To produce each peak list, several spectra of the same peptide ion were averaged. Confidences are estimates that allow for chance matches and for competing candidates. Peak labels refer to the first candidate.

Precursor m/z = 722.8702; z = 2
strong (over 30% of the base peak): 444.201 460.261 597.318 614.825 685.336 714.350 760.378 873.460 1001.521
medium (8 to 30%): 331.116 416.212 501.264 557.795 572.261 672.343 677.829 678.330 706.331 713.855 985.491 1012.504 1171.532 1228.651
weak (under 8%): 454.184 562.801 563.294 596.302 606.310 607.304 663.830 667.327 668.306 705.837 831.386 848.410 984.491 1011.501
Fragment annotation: 460.261 -> y3 +WVR; 597.318 -> y4 +H; 760.378 -> y5 +Y; 873.460 -> y6 +L; 1001.521 -> y7 +Q; 501.264 -> y7 2+; 557.795 -> y8 2+ +L; 1228.651 -> y9 +N; 614.825 -> y9 2+; 672.343 -> y10 2+ +D; 331.116 -> b3 +TDN; 444.201 -> b4 +L; 572.261 -> b5 +Q; 685.336 -> b6 +L; 848.410 -> b7 +Y; 985.491 -> b8 +H; 1171.532 -> b9 +W; 984.491 -> y7-NH3; 606.310 -> y9-NH3 2+; 663.830 -> y10-NH3 2+; 667.327 -> b6-H2O; 668.306 -> b6-NH3; 831.386 -> b7-NH3; 416.212 -> a4; 713.855 -> precursor-H2O 2+; 714.350 -> precursor-NH3 2+
Potential peptides:
- TDNLQLYHWVR 99%
Modified residues: none | Matched intensity: 90% | Bonds covered: 9 of 10

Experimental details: Biological source: Zea mays. Precursors were fragmented using CID.